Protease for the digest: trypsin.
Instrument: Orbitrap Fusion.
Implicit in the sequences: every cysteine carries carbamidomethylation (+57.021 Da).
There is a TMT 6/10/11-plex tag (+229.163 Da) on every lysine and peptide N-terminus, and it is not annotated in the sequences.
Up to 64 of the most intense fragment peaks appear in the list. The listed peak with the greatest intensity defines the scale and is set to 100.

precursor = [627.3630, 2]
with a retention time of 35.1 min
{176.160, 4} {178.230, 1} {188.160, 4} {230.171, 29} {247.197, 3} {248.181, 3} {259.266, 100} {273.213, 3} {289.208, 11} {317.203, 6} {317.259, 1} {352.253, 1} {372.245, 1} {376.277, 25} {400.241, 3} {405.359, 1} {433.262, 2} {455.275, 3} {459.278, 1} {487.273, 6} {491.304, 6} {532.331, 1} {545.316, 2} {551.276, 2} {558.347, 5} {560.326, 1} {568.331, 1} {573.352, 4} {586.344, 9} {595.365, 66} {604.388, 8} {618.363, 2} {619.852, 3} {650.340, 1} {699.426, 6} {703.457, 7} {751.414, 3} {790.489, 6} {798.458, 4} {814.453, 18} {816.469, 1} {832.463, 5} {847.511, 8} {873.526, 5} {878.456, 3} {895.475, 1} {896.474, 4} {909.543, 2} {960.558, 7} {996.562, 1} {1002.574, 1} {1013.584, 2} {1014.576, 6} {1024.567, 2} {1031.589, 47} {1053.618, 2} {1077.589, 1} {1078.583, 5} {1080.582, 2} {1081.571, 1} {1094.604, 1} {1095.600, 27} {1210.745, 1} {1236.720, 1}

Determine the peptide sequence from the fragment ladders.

Converting the precursor at m/z 627.3630 (2+) to neutral mass gives 1252.711 Da.

y fragments, read from the C-terminus, starting with one water and one proton (19.018):
y1 376.277: +357.259 = K(+229.16)
y2 491.304: +115.027 = D
y3 604.388: +113.084 = L/I
y4 703.457: +99.069 = V
y5 790.489: +87.032 = S
MH+ - last y ion: 463.23 = a mass that would fit M(+15.99) + S, after taking off the terminal +229.16

b series, reading in from the N-terminus, initial value a proton (1.007):
b1 317.203: +316.196 = S with the terminal +229.16
b3 551.276: +234.073 = a mass that would fit M(+15.99) + S
b4 650.340: +99.064 = V
b6 878.456: +228.116 = a mass that would fit D + L/I, or E + V
The whole peptide (MH+ - H2O) lies 357.25 above the last b ion, matching K(+229.16)

The complement of y 790.489 lies 147.03 from b 317.203: M(+15.99)

The peptide comes out as SM[Oxidation]SVLDK, calculated mass 1252.710 Da. The ladders do not distinguish L from I.

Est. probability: 0.99
Interpreted peaks: tag ion 230.171, a1 289.208, b1 317.203, y1 376.277, b2-CH4SO 400.241, b3-CH4SO 487.273, y2 491.304, b3 551.276, b4-CH4SO 586.344, precursor-CH4SO++ 595.365, y3 604.388, precursor-H2O++ 618.363, b4 650.340, b5-CH4SO 699.426, y4 703.457, y5 790.489, b6-CH4SO 814.453, y6-CH4SO 873.526, b6 878.456